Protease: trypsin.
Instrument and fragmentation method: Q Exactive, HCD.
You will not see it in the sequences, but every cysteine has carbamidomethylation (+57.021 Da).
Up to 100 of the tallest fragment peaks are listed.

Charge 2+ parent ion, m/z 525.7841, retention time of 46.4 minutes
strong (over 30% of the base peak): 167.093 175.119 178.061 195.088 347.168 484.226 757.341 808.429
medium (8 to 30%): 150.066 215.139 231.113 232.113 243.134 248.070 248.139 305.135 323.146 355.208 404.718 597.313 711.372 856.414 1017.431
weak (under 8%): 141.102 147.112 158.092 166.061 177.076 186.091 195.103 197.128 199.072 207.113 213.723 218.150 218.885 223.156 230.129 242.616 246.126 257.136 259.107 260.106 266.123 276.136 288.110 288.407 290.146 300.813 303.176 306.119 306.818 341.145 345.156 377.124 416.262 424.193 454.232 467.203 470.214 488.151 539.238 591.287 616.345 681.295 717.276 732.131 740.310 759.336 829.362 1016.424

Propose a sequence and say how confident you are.
IEPNEIHAK
Posterior probability: 98%

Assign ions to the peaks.
808.429 y7 | 215.139 a2 | 243.134 b2 | 355.208 y3 | 404.718 y7²⁺ | 711.372 y6 | 147.112 y1 | 218.150 y2 | 454.232 b4

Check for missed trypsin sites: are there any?
None.

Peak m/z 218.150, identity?
m/z 218.150 is due to y2, that is, the last 2 residues (AK), charge 1+.

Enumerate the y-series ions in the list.
y1, y2, y3, y6 and y7.

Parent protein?
Methanethiol oxidase (Selenbp1, Q8VIF7), residues 122 to 130.